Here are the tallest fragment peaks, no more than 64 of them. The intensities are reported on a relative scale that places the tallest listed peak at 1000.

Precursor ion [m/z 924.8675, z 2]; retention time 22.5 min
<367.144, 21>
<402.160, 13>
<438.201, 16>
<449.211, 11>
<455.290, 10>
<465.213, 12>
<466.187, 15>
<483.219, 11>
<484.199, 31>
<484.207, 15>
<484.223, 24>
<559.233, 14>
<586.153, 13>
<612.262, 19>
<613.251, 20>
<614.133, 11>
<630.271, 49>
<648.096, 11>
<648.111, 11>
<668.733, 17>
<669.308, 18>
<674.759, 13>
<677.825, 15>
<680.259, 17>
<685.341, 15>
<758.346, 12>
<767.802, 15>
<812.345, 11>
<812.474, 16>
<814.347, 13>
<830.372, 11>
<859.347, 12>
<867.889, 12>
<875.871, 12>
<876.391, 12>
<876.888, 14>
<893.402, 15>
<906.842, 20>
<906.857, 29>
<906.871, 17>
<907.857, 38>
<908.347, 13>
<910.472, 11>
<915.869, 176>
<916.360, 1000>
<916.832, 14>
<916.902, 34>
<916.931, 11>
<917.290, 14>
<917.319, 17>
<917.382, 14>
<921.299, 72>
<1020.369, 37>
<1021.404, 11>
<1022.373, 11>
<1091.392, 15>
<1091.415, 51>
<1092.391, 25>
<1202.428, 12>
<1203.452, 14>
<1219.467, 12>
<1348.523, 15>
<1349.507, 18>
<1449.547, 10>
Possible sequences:
#1 QADSVEQAVY[Phospho]Y[Phospho]C[Carbamidomethyl]KK	99%
Backbone bonds with an ion: 7 of 13; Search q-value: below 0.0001; Source protein: Activity-dependent neuroprotector homeobox protein (ADNP, Q9H2P0); Protein positions: 156-169; Organism: Homo sapiens
Peak assignments: {"916.360": "precursor-NH3^2", "915.869": "precursor-H2O^2", "921.299": "y5", "630.271": "b6", "1020.369": "y6", "613.251": "b6-NH3", "612.262": "b6-H2O", "767.802": "y11^2", "484.207": "b5-NH3", "1091.392": "y7", "1348.523": "y9", "674.759": "y9^2", "402.160": "b4", "875.871": "precursor-H3PO4^2", "758.346": "b7", "1202.428": "y8-NH3", "1219.467": "y8", "483.219": "b5-H2O", "812.345": "b8-NH3"}

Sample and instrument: The biological material was derived from Homo sapiens. Recorded for this sample: strain: HEK293T; material: cell lysate; extract: TiO2 phosphopeptide enrichment. The enzyme used for digestion was trypsin.